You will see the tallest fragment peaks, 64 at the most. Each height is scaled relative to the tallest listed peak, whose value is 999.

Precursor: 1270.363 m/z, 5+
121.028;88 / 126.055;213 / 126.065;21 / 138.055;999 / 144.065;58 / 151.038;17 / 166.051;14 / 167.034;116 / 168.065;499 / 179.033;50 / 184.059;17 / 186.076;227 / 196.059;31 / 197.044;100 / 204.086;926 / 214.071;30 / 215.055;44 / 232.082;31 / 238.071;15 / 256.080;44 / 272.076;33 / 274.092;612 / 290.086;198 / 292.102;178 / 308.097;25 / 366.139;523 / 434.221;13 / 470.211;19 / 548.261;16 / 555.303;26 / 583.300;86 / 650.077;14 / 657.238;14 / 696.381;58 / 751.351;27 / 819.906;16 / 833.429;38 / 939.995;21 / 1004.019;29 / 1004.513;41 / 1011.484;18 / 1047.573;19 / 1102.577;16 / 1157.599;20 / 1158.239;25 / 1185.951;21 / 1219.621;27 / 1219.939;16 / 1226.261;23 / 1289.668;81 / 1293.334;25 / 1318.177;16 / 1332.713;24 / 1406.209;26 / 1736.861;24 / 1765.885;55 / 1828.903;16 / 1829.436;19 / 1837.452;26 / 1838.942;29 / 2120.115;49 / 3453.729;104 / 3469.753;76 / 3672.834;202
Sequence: GFQHLLHTLNQPNHQLQLTTGNGLFIN(HexNAc5Hex6NeuAc2NeuGc1)ESAK (prob. 90%)
Modifications: an N-glycan of composition HexNAc5Hex6NeuAc2NeuGc1 on N27
Elemental formula: C263H416N54O126
Monoisotopic mass: 6346.7805 Da
Backbone bonds with an ion: 12 of 30
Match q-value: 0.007
Neutral mass: 6346.779 Da
Order not shown by the fragments: G1-H4, T8-L9, N10-Q11, P12-Q15, T19-I26, E28-K31
Marked peaks: 434.221 is y4 | 548.261 is y5 | 470.211 is b4 | 583.300 is b5 | 696.381 is b6 | 833.429 is b7 | 1047.573 is b9 | 1289.668 is b11 | 1765.885 is b15 | 939.995 is b16++ | 1004.019 is b17++ | 2120.115 is b18 | 1102.577 is b19-NH3++ | 555.303 is a5 | 138.055 is oxonium HexNAc fragment | 144.065 is oxonium HexNAc fragment | 168.065 is oxonium HexNAc-2H2O | 186.076 is oxonium HexNAc-H2O | 204.086 is oxonium HexNAc | 274.092 is oxonium NeuAc-H2O | 290.086 is oxonium NeuGc-H2O | 292.102 is oxonium NeuAc | 308.097 is oxonium NeuGc | 366.139 is oxonium HexHexNAc | 657.238 is oxonium HexHexNAcNeuAc | 1157.599 is Y0+++ | 1837.452 is Y1++ | 1004.513 is b17++ isotope

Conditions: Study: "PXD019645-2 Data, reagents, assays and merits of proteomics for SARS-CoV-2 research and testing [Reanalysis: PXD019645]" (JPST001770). Proteolysis: trypsin. Data acquired on Orbitrap Fusion Lumos.